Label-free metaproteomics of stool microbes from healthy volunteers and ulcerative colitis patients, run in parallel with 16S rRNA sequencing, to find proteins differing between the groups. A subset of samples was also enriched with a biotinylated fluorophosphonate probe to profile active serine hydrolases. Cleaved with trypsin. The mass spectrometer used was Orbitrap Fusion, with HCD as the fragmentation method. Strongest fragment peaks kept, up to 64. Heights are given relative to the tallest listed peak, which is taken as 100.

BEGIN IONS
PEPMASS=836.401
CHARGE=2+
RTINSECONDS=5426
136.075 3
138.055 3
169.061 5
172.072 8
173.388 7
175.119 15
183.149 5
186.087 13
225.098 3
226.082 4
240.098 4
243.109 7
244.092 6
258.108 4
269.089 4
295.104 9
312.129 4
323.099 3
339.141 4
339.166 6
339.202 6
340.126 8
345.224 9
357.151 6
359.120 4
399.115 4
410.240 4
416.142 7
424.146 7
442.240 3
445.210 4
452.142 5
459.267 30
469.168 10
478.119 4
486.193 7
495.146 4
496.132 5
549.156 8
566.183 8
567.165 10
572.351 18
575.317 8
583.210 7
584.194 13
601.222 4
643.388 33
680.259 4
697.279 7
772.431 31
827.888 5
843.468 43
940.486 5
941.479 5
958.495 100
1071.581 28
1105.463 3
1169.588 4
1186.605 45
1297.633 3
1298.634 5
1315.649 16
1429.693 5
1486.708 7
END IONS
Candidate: ANGNEDIDAEAINGIR
Confidence: 99%
Formula: C67H110N22O28; Theoretical neutral mass: 1670.7860 Da; Explained intensity: 79%; Backbone bonds with an ion: 13 of 15
Explained peaks: 169.061 is b2-NH3+, 172.072 is int NG, 175.119 is y1+, 186.087 is b2+, 225.098 is b3-H2O+, 226.082 is b3-NH3+, 243.109 is b3+, 244.092 is int NE, 339.141 is b4-H2O+, 340.126 is b4-NH3+, 345.224 is y3+, 357.151 is b4+, 359.120 is int NED, 416.142 is int GNED, 442.240 is y4-NH3+, 459.267 is y4+, 469.168 is b5-NH3+, 486.193 is b5+, 572.351 is y5+, 583.210 is b6-H2O+, 584.194 is b6-NH3+, 601.222 is b6+, 643.388 is y6+, 697.279 is b7-NH3+, 772.431 is y7+, 827.888 is parent-NH3++, 843.468 is y8+, 940.486 is y9-H2O+, 958.495 is y9+, 1071.581 is y10+, 1169.588 is y11-NH3+, 1186.605 is y11+, 1297.633 is y12-H2O+, 1298.634 is y12-H2O+ iso1, 1315.649 is y12+, 1429.693 is y13+, 1486.708 is y14+